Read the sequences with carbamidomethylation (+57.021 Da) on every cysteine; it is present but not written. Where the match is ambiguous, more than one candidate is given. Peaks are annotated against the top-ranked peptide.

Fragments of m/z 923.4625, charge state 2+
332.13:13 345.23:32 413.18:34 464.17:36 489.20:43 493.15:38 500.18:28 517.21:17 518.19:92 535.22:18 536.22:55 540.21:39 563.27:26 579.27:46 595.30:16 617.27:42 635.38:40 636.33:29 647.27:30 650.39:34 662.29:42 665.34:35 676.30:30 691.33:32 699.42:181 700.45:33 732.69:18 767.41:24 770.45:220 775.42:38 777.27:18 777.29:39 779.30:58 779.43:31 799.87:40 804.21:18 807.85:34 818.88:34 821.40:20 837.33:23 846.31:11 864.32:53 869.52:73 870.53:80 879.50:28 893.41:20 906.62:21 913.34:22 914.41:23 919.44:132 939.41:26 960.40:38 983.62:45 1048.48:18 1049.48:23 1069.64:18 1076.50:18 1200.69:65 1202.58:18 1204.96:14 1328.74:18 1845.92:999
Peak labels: 345.23: y3 +GLR, 699.42: y6 +PEK, 770.45: y7 +A, 869.52: y8 +V, 1069.64: y10 +SL, 1200.69: y11 +M, 1328.74: y12 +Q, 518.19: b5, 777.29: b7 +QM, 864.32: b8 +S, 500.18: b5-H2O, 846.31: b8-H2O, 1845.92: precursor, 870.53: y8 iso1
Rank 1: [Gln->pyro-Glu]-QADGYQMSLVAPEKGLR
Estimated probability: 99%
Modified residues: cyclisation to pyroglutamate on the N-terminus; Precursor error: +0.7 ppm; Share of listed intensity explained: 55%; Cleavages seen: 8 of 16; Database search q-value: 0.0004; Protein's organism: Chlamydomonas reinhardtii; Residues the ladder does not order: Q1-Y5, P12-K14, G15-R17

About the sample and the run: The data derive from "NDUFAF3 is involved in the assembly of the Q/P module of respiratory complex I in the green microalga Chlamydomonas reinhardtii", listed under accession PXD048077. organism=Chlamydomonas reinhardtii. Sample conditions: material: purified mitochondria; extract: immunoprecipitation eluate. Proteins were cut into peptides with trypsin. The mass spectrometer was Q Exactive.